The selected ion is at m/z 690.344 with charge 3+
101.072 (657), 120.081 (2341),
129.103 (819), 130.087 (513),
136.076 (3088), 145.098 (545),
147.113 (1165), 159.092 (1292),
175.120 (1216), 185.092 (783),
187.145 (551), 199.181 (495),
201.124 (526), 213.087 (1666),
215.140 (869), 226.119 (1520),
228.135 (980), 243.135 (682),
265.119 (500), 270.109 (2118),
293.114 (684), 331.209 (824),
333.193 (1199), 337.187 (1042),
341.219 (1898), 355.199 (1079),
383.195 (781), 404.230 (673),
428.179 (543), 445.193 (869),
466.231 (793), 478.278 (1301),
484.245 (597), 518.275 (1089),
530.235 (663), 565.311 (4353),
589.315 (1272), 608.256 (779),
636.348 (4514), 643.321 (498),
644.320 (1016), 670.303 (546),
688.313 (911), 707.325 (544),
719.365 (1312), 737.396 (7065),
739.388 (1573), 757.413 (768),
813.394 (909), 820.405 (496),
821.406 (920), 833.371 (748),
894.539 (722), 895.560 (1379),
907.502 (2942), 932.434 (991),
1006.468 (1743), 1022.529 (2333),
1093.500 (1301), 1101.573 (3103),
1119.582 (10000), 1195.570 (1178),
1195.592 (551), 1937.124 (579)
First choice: GSVSDIEYVPDGLTASFGVR
ID confidence: 0.99
Calculated mass: 2068.0113 Da
Intensity explained: 64%
Backbone bonds with an ion: 10 of 19
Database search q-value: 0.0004
Protein match: Flagellar attachment zone protein 1 conserved domain-containing protein (1F7.250, Q586D0)
Position in protein: 1254-1273
Organism: Trypanosoma brucei
Identified fragments:
| m/z | ion |
|---|---|
| 120.081 | Imm-F |
| 136.076 | Imm-Y |
| 175.120 | y1+ |
| 185.092 | internal PD-CO |
| 187.145 | internal LT-CO |
| 213.087 | internal PD |
| 215.140 | internal LT |
| 226.119 | b3-H2O+ |
| 243.135 | internal IE |
| 265.119 | internal EY-CO |
| 270.109 | internal PDG |
| 293.114 | internal EY |
| 331.209 | y3+ |
| 383.195 | internal PDGL |
| 428.179 | b5-H2O+ |
| 445.193 | internal SDIE |
| 478.278 | y4+ |
| 484.245 | internal PDGLT |
| 565.311 | y5+ |
| 636.348 | y6+ |
| 670.303 | b7-H2O+ |
| 688.313 | b7+ |
| 737.396 | y7+ |
| 833.371 | b8-H2O+ |
| 907.502 | y9+ |
| 932.434 | b9-H2O+ |
| 1022.529 | y10+ |
| 1101.573 | y11-H2O+ |
| 1119.582 | y11+ |

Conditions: Sample from Trypanosoma brucei. Experimental condition: material: cells; time: bloodstream form. The proteins were cleaved with trypsin. Instrument: Q Exactive. Multiply charged fragments may be listed at their singly charged m/z, since the data were charge-deconvoluted.